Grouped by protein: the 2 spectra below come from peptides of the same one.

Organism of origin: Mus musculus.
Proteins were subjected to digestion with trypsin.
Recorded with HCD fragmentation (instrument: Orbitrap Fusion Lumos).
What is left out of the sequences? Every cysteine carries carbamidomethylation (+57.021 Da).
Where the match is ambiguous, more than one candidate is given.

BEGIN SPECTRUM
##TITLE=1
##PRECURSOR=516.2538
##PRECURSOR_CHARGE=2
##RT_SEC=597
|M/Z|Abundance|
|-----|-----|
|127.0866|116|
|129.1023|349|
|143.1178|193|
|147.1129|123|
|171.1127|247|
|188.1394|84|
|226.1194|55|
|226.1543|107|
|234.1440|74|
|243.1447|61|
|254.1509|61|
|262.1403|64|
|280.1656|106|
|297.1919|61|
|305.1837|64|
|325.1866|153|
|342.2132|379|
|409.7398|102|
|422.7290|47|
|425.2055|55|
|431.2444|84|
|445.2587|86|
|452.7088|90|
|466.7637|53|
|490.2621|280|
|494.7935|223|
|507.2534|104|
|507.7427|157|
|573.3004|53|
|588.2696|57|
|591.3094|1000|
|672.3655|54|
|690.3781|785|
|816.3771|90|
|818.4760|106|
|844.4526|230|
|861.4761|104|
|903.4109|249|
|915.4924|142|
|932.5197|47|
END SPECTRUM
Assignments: 147.11 is y1 | 262.14 is y2 | 425.21 is y3 | 588.27 is y4 | 816.38 is y6 | 903.41 is y7 | 129.10 is y1-H2O | 188.14 is a2 | 507.25 is precursor-H2O²⁺ | 507.74 is precursor-NH3²⁺
Best match: KSEVYYDK 0.99

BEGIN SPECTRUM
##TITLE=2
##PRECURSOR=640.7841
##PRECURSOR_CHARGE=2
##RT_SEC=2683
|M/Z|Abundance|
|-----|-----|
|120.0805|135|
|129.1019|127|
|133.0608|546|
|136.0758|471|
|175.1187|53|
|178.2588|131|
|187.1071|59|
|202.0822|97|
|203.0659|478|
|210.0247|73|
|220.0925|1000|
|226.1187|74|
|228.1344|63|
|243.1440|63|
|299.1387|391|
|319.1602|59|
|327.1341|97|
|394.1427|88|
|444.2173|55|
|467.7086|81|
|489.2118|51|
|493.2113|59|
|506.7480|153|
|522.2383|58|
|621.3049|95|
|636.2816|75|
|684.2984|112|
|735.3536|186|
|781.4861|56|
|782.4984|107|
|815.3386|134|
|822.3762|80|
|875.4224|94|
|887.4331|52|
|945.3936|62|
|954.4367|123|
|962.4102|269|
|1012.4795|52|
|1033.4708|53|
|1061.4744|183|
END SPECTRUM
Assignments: 133.06 is y1 | 220.09 is y2 | 319.16 is y3 | 954.44 is y8 | 327.13 is b2 | 684.30 is b5 | 815.34 is b6 | 962.41 is b7 | 1061.47 is b8 | 202.08 is y2-H2O | 203.07 is y2-NH3 | 822.38 is y7-H2O | 522.24 is b8-H2O²⁺ | 299.14 is a2 | 187.11 is int VS | 243.14 is int NK | 394.14 is int DMF | 489.21 is int NKDM | 493.21 is int DMFV | 120.08 is imm F | 136.08 is imm Y
Best match: YYNKDMFVSN 0.99

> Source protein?
11-beta-hydroxysteroid dehydrogenase 1 (Hsd11b1, P50172).

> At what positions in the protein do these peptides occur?
KSEVYYDK (253-260), YYNKDMFVSN (283-292).

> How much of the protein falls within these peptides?
18 of 292 residues; coverage 6%.